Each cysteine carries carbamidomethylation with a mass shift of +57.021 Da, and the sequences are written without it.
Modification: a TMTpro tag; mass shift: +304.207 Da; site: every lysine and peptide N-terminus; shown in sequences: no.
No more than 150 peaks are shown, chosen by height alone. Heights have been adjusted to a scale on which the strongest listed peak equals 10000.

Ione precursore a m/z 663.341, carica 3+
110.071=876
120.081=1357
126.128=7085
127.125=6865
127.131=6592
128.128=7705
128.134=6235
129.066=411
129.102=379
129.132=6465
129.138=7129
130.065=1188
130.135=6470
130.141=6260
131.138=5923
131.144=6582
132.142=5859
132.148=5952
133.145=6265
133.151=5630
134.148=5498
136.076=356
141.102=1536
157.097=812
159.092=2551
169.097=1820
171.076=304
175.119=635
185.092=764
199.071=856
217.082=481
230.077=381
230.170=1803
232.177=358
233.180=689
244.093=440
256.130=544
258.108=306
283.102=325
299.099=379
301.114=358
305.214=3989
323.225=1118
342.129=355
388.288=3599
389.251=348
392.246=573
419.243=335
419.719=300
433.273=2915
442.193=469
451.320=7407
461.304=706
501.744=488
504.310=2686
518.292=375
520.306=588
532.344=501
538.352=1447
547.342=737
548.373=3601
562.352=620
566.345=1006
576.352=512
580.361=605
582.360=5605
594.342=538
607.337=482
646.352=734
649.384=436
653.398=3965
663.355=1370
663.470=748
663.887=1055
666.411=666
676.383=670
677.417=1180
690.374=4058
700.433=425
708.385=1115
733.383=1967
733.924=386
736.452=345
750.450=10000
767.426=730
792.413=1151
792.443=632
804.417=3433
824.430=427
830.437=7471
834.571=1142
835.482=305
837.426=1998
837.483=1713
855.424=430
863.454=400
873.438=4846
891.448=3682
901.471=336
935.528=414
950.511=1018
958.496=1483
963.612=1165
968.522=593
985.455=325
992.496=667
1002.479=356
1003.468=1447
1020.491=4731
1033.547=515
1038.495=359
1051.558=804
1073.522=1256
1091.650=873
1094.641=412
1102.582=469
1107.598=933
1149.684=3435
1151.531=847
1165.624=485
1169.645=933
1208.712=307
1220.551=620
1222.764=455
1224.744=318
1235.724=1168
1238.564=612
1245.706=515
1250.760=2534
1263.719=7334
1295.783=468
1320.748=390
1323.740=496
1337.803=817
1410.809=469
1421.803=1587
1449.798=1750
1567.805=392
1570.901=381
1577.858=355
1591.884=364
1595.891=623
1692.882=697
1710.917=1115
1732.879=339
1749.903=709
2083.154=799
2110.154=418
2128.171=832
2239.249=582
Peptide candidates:
1) QAADNSEMSPAMK, probability 99%
PTMs: only the fixed ones | Intensity explained: 62% | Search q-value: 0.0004 | Organism: Rattus norvegicus | Precursor neutral mass: 1987.001 Da
Peak annotations: 126.13 is reporter ion, 127.13 is reporter ion, 127.13 is reporter ion, 128.13 is reporter ion, 128.13 is reporter ion, 129.13 is reporter ion, 129.14 is reporter ion, 130.14 is reporter ion, 130.14 is reporter ion, 131.14 is reporter ion, 131.14 is reporter ion, 132.14 is reporter ion, 132.15 is reporter ion, 133.15 is reporter ion, 133.15 is reporter ion, 134.15 is reporter ion, 256.13 is int. SPA, 258.11 is int. AAD, 301.11 is int. ADN, 305.21 is tag ion, 419.24 is y5^2, 433.27 is b1, 451.32 is y1, 504.31 is b2, 582.36 is y2, 653.40 is y3, 690.37 is b4, 750.45 is y4, 804.42 is b5, 837.48 is y5, 863.45 is a6, 873.44 is b6-18, 891.45 is b6, 950.51 is y6-18, 968.52 is y6, 992.50 is a7, 1002.48 is b7-18, 1003.47 is b7-17, 1020.49 is b7, 1151.53 is b8, 1220.55 is b9-18, 1238.56 is b9

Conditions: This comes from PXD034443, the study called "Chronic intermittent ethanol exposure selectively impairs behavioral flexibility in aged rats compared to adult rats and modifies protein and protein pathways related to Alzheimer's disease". The sample comes from Rattus norvegicus. Sample details: material: hippocampus; time: young adult (8 weeks old at start); tmt mix: ethanol gavage and water gavage rats; fraction: 19. Peptides were produced with trypsin as the protease. The experiment used Q Exactive HF as its mass spectrometer.